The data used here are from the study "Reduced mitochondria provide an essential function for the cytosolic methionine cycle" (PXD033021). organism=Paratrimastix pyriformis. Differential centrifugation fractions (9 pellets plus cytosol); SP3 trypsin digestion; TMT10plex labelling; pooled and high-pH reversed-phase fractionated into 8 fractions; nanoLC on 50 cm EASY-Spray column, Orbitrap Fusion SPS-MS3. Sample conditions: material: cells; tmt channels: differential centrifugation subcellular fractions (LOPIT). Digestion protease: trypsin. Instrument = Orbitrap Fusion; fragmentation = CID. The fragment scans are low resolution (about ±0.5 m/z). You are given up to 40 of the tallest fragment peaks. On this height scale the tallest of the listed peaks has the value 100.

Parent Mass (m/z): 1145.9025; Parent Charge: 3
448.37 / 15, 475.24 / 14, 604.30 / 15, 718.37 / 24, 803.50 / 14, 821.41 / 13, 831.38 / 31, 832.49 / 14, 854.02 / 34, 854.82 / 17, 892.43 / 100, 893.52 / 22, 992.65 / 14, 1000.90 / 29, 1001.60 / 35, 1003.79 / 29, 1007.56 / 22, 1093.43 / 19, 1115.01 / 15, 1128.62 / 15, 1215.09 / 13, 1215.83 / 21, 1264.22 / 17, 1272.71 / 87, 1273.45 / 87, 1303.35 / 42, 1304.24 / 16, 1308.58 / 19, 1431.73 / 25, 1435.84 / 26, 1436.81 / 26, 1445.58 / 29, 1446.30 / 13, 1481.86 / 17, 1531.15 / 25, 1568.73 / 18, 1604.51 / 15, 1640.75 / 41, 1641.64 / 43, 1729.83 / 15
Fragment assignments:
475.24 y(2) +VK[TMT6plex]
821.41 y(5) +GC[Carbamidomethyl]E
892.43 y(6) +A
1007.56 y(7) +D
1729.83 y(13)
1000.90 y(15)^2 +RD
1303.35 y(21)^2
1445.58 y(24)^2 +GNL
1568.73 y(26)^2 +FV
448.37 b(2) +[TMT6plex]-AF
718.37 b(5) +VGN
831.38 b(6) +L
1435.84 b(12)
854.02 b(14)^2 +RD
1003.79 b(17)^2 +LGE
1215.09 b(20)^2 +FFE
1272.71 b(21)^2 +D
1308.58 b(22)^2 +A
1531.15 b(26)^2
1128.62 y(18)-18^2
604.30 y(3) or b(4)
803.50 y(5)-18 or a(6)
1093.43 y(17)-17^2 or y(17)-18^2
832.49 b(6) iso1
893.52 y(6) iso1
1436.81 b(12) iso1
Candidate peptides:
  [TMT6plex]-AFVGNLPFSASDRDLGEFFEDAGC[Carbamidomethyl]EVK[TMT6plex]	firm, 99%
Mods: a TMT 6/10/11-plex tag on the N-terminus, carbamidomethylation on C24 and a TMT 6/10/11-plex tag on K27 | Monoisotopic mass: 3434.6859 Da | Share of listed intensity explained: 65% | Taxon: Paratrimastix pyriformis | Residues whose order the peaks leave open: G4-N5, P7-D12, R13-D14, L15-E17, F18-E20, G23-E25